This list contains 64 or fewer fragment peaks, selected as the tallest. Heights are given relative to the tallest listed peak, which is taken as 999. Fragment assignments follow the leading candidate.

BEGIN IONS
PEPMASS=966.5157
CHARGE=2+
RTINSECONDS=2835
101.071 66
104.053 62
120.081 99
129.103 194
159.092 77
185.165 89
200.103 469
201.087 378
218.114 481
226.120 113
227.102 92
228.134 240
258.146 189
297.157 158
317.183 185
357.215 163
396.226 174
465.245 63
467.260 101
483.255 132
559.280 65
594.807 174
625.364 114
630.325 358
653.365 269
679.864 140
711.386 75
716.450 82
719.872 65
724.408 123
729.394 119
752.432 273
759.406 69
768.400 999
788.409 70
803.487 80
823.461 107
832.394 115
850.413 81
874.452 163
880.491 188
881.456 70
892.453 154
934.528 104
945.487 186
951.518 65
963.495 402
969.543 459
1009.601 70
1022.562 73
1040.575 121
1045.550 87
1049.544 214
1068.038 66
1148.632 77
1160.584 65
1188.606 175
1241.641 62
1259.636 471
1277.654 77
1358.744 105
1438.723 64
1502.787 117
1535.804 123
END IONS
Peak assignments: y2 218.114, b13 1259.636, y2-H2O 200.103, y11 969.543, b9 963.495, y2-NH3 201.087, AVS internal 258.146, b9-H2O 945.487, y3 317.183, b12 1188.606, PGAAV internal 396.226, VSGL internal 357.215, b8-H2O 874.452, APGA internal 297.157, b8 892.453, PGAAVS internal 483.255, y12 1040.575, b7 729.394, APG internal 226.120, imm W 159.092, b7-H2O 711.386, y12-H2O 1022.562, imm Q 101.071, b13-H2O 1241.641
Candidate sequences:
- LLGTSAWYAPGAAVSGLVQA, probability 90%
PTMs: none | Elemental formula: C89H138N22O26 | Monoisotopic mass: 1931.0153 Da | Share of listed intensity explained: 47% | Backbone bonds with an ion: 7 of 19 | Cleavage: one end was not made by the enzyme | Stretches of unproven order: L1-W7, P10-A12, V14-L17, Q19-A20

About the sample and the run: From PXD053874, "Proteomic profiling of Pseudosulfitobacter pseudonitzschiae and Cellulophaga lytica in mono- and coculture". Organisms in this study: Cellulophaga lytica and Pseudosulfitobacter pseudonitzschiae. Recorded for this sample: material: cells from agar colonies; medium: RMAR agar (1.2% agar). Protease used: trypsin. Precursors were fragmented using HCD; instrument: Orbitrap Exploris 480.